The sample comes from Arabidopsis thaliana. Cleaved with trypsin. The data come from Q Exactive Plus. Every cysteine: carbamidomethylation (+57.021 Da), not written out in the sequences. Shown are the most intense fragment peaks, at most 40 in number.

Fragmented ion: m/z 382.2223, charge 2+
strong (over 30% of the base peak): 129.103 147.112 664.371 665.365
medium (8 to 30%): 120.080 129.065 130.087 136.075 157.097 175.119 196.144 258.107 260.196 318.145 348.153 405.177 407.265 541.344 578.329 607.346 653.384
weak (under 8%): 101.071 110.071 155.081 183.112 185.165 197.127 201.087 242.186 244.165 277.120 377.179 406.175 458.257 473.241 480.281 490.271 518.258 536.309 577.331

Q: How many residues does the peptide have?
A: The peptide is 7 residues long.

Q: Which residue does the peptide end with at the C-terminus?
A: Lysine, i.e. K.

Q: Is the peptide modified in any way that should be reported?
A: No, there is none to report.

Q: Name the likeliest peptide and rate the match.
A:
1. VGAEFLK (0.99)

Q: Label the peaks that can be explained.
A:
- 664.371: y6
- 129.103: a2
- 147.112: y1
- 260.196: y2
- 157.097: b2
- 258.107: int(GAE)
- 405.177: int(GAEF)
- 120.080: F immonium
- 407.265: y3
- 607.346: y5
- 130.087: y1-NH3
- 129.065: int(GA)
- 348.153: int(AEF)
- 201.087: int(AE)
- 277.120: int(EF)
- 101.071: int(GA-CO)
- 242.186: y2-H2O
- 536.309: y4

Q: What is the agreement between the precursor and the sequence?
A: Taking 382.2211 as the calculated m/z, the error equals +3.2 ppm.

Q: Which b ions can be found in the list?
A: b2.

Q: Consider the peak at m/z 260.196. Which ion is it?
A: The ion y2 accounts for m/z 260.196: the last 2 residues (LK), charge 1+.

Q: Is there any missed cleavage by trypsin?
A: No missed sites.